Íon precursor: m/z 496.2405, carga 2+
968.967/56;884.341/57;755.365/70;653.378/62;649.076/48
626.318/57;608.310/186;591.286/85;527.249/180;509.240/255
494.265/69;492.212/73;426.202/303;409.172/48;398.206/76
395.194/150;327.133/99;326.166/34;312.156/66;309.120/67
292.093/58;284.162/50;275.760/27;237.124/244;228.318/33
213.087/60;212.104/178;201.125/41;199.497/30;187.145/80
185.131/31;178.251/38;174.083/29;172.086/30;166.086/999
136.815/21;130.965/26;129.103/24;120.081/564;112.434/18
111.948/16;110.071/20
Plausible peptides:
- NPDVTVEAF, 0.99
Monoisotopic mass: 990.4658 Da | Share of listed intensity explained: 75% | Cleavages seen: 7 of 8 | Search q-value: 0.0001 | Cleavage: one end was not made by the enzyme | Residues whose order the peaks leave open: N1-P2
Ions assigned: 166.09: y(1), 237.12: y(2), 212.10: b(2), 327.13: b(3), 426.20: b(4), 527.25: b(5), 626.32: b(6), 755.37: b(7), 309.12: b(3)-H2O, 409.17: b(4)-NH3, 509.24: b(5)-H2O, 608.31: b(6)-H2O, 398.21: a(4), 201.13: int VT, 213.09: int PD, 312.16: int PDV, 120.08: immonium F

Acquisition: Taxon: Staphylococcus aureus. Digested with trypsin. The instrument was Orbitrap Fusion Lumos.